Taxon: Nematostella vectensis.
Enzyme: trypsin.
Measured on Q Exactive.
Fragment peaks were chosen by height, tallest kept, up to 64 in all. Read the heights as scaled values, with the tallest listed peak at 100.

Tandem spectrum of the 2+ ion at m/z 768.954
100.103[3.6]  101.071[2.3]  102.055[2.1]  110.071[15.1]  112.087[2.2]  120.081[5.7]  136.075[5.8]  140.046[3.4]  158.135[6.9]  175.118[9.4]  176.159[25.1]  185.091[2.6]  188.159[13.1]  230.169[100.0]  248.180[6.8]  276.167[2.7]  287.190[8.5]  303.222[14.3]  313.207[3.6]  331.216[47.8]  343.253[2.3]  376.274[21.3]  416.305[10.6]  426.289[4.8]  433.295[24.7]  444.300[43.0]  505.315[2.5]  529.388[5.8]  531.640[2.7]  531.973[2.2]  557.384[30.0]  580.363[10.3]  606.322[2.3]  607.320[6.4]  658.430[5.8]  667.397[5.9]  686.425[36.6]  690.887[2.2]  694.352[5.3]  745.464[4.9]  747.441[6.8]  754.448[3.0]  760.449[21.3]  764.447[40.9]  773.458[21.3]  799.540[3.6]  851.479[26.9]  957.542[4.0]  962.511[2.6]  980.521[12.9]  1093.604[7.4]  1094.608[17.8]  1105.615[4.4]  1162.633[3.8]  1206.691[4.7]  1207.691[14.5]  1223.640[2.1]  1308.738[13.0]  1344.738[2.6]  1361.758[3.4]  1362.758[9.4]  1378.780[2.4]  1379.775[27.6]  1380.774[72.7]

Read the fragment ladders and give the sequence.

For the precursor at m/z 768.954 in charge state 2+, the neutral mass is 1535.893 Da.

Reading from the C-terminal end, the y series starts at water plus a proton (19.018):
y1 376.274: +357.256 = K(+229.16)
y2 433.295: +57.021 = G
y3 580.363: +147.068 = F
y4 667.397: +87.034 = S
y5 764.447: +97.050 = P
y6 851.479: +87.032 = S
y7 980.521: +129.042 = E
y8 1093.604: +113.083 = L/I
y9 1206.691: +113.087 = L/I
Subtracting the last y ion from MH+: 330.21 = T with the terminal +229.16

b ladder (N-terminus first), start = proton (1.007):
b1 331.216: +330.209 = T with the terminal +229.16
b2 444.300: +113.084 = L/I
b3 557.384: +113.084 = L/I
b4 686.425: +129.041 = E
b5 773.458: +87.033 = S
b7 957.542: +184.084 = a gap consistent with P + S
From the last b ion to the whole peptide (MH+, less water): 561.35 = an unassigned stretch

The spectrum matches [+229.1629]-TLLESPSFGK[+229.1629], whose calculated mass is 1535.896 Da. The steps do not tell L from I, so the letters chosen there are not shown by the ladders.

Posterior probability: 0.99
Peak annotations:
  102.06 imm(E)
  120.08 imm(F)
  185.09 int. SP
  230.17 intact tag
  303.22 a1
  331.22 b1
  376.27 y1
  416.31 a2
  426.29 b2-H2O
  433.30 y2
  444.30 b2
  529.39 a3
  557.38 b3
  580.36 y3
  658.43 a4
  667.40 y4
  686.43 b4
  745.46 a5
  764.45 y5
  773.46 b5
  851.48 y6
  957.54 b7
  962.51 y7-H2O
  980.52 y7
  1093.60 y8
  1206.69 y9